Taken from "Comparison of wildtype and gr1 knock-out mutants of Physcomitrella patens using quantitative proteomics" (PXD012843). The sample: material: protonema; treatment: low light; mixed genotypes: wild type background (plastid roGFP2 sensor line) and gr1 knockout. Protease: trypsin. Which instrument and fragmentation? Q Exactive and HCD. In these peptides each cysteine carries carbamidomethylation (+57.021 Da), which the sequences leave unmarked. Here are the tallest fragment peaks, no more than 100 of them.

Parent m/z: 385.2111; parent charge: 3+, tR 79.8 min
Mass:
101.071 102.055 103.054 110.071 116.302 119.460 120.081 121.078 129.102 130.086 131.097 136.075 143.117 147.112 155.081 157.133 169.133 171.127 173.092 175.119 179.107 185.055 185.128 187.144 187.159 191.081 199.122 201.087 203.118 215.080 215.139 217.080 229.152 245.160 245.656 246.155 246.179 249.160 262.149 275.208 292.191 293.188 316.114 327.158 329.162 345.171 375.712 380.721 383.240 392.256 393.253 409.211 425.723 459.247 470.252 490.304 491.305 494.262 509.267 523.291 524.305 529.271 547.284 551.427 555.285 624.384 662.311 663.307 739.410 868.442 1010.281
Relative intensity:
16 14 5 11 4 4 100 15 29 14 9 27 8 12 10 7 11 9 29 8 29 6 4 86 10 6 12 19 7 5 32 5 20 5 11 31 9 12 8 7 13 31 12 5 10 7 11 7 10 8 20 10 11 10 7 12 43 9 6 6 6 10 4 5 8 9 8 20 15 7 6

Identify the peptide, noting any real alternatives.
TLAEDLQHVK
Estimated confidence: 99%

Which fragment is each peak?
147.11,y1
246.18,y2
383.24,y3
624.38,y5
739.41,y6
868.44,y7
470.25,y8^2
215.14,b2
129.10,y1-H2O
130.09,y1-NH3
229.15,y2-NH3
425.72,y7-H2O^2
187.14,a2
316.11,AED internal
101.07,imm Q
102.06,imm E
110.07,imm H

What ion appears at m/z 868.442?
The identity of the m/z 868.442 peak is y7: the last 7 residues (EDLQHVK), charge 1+.

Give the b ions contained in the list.
b2.